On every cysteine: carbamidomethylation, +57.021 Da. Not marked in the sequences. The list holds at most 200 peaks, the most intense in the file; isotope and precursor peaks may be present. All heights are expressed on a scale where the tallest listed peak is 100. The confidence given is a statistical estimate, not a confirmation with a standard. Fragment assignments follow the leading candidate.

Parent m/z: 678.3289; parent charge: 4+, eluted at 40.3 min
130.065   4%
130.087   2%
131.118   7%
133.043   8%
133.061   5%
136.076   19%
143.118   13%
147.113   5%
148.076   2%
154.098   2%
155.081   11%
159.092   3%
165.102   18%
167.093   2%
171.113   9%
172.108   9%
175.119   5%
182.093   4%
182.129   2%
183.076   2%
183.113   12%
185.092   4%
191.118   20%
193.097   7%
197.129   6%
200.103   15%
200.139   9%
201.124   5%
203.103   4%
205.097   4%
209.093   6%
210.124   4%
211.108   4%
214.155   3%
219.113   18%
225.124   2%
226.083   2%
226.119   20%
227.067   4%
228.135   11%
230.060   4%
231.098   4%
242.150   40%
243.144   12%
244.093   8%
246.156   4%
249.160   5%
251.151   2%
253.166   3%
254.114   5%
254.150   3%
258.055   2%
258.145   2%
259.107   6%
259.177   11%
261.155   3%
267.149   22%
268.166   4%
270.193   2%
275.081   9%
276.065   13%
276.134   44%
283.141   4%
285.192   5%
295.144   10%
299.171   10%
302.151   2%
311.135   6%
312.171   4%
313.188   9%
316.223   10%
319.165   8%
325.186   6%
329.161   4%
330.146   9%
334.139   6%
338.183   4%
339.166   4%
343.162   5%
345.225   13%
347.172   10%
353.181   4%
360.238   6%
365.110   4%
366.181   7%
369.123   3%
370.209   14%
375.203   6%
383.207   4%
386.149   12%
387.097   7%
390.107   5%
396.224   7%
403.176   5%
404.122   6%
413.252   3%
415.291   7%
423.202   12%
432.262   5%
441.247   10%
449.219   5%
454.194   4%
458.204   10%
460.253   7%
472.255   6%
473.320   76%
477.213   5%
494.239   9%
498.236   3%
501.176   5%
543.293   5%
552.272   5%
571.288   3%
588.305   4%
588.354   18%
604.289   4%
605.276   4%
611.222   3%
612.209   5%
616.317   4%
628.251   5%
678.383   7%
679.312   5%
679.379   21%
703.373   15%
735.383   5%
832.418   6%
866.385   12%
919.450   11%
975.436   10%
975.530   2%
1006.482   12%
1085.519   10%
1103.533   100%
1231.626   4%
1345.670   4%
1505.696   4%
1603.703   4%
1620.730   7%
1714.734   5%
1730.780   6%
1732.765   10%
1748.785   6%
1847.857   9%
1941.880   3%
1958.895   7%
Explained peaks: 147.113 y1 +K, 360.238 y3 +RG, 473.320 y4 +I, 703.373 y6 +DD, 832.418 y7 +E, 919.450 y8 +S, 1006.482 y9 +S, 1103.533 y10 +P, 552.272 y10(2+), 1231.626 y11 +K, 616.317 y11(2+), 1345.670 y12 +N, 1505.696 y13 +C, 1620.730 y14 +D, 1748.785 y15 +Q, 1847.857 y16 +V, 242.150 b3 +AGL, 370.209 b4 +Q, 441.247 b5 +A, 735.383 b7 +FF, 130.087 y1-17, 172.108 y3-17(2+), 1085.519 y10-18, 1603.703 y14-17, 1730.780 y15-18, 866.385 y15-17(2+), 1958.895 y17-17, 353.181 b4-17, 571.288 b6-17, 214.155 a3, 413.252 a5, 299.171 internal-GLQ, 313.188 internal-LQA, 343.162 internal-VQD, 347.172 internal-QAF, 366.181 internal-AFF, 375.203 internal-FQV, 390.107 internal-DCN, 403.176 internal-CNK, 404.122 internal-QDC, 423.202 internal-FFQ, 460.253 internal-LQAF, 494.239 internal-QAFF, 133.043 imm. C(cam)
Matches:
1. AGLQAFFQVQDCNKPSSEDDIRGK: 99%
PTMs: only the fixed ones | Formula: C115H180N34O40S | Calculated monoisotopic mass: 2709.2817 Da | Mass error: +1.8 ppm | Cleavages seen: 18 of 23 | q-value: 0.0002 | Source protein: Ceruloplasmin (CP, F6PQ46) | Residues: 345-368 | Protein's organism: Equus caballus | Observed mass: 2709.286 Da | Residues whose order the peaks leave open: A1-L3, R22-G23

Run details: The specimen is from Equus caballus. The study profiles the equine synovial fluid proteome to find protein markers that separate septic from non-septic joint disease, and osteoarthritis from osteochondrosis. Synovial fluid from clinically diagnosed horses and from healthy abattoir joints was compared by label-free quantitative proteomics. The runs here cover the healthy, osteoarthritis and osteochondrosis groups. Sample details: material: synovial fluid; health: osteoarthritis; extract: ProteoMiner low-abundance protein enrichment, on-bead tryptic digest. Digestion was done with trypsin. The measurements were made on Q Exactive.